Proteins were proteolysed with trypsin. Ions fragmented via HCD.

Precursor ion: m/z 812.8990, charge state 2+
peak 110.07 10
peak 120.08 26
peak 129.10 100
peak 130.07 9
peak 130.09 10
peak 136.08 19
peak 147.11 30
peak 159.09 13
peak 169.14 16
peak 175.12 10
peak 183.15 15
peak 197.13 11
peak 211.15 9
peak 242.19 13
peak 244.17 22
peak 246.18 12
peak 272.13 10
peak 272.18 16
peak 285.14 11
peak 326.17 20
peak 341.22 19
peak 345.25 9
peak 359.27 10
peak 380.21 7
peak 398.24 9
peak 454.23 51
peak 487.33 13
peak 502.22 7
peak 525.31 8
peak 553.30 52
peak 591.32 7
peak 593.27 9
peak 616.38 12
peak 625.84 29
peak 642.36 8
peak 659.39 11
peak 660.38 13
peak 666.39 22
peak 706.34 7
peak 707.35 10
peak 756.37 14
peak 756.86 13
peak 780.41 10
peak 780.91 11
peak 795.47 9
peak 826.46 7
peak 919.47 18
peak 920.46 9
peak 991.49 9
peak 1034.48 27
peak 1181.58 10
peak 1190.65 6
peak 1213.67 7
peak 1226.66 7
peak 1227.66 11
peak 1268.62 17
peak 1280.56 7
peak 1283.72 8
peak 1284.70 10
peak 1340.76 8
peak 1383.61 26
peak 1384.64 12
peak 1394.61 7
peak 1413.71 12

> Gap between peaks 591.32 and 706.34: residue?
The difference is 115.02, which corresponds to asparagine (N) with deamidation, residue mass 115.03.

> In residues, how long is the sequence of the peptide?
Length: 14 residues.

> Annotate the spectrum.
147.11  y1+
246.18  y2+
345.25  y3+
660.38  y5+
919.47  y8+
1034.48  y9+
1181.58  y10+
1383.61  y12+
756.37  y13++
242.19  b2+
591.32  b5+
706.34  b6+
1280.56  b11+
129.10  y1-H2O+
130.09  y1-NH3+
642.36  y5-H2O+
120.08  F immonium
159.09  W immonium

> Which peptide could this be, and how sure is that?
IKDSFN(+0.98)GSDWEVVK
Probability: 0.99
Other candidates: none found

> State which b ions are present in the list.
b2, b5, b6 and b11.

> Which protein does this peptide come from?
Small ribosomal subunit protein mS42 (RSM26, P47141), residues 123 to 136.

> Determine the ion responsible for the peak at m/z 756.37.
The ion y13++ gives the peak at m/z 756.37; it corresponds to the last 13 residues (KDSFNGSDWEVVK), charge 2+.

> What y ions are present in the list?
y1, y2, y3, y5, y8, y9, y10, y12 and y13.